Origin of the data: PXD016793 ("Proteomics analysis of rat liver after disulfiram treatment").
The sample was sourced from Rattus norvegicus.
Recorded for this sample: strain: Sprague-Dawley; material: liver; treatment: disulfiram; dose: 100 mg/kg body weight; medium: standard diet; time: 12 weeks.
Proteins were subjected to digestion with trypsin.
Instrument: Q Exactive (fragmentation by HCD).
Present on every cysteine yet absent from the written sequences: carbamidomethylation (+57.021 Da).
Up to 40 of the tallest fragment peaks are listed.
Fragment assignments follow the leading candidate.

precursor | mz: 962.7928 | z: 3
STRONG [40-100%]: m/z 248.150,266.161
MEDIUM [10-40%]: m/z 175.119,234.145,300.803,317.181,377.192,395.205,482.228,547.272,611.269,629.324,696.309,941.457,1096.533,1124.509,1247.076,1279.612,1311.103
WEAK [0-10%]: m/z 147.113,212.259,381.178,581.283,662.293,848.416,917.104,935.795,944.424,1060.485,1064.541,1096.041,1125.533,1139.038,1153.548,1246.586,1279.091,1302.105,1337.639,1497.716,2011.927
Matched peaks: y1 (147.113); y2 (234.145); b2-H2O (248.150); b2 (266.161); y3-CH4SO (317.181); b3-H2O (377.192); y3 (381.178); b3 (395.205); y4 (482.228); y5-CH4SO (547.272); b4 (581.283); y5 (611.269); b10++ (662.293); b5 (696.309); y23+++ (917.104); p-CH4SO+++ (941.457); b7 (944.424); y19++ (1096.041); y19++ 13C (1096.533); y10 (1124.509); y20++ (1153.548); y21++ (1246.586); y22-H2O++ (1302.105); y22++ (1311.103); y12 (1337.639)
Peptide call: HKEWDTFYSEILGRPTTVDETM[+15.9949]SK, probability 99%
Modified residues: oxidation on M22 | Calculated mass: 2885.3542 Da | Error: +0.8 ppm | Explained intensity: 76% | Cleavages seen: 14 of 23 | Measured neutral mass: 2885.357 Da | Order not fixed by the main ion series: T6-F7, Y8-E10, G13-R14, P15-D19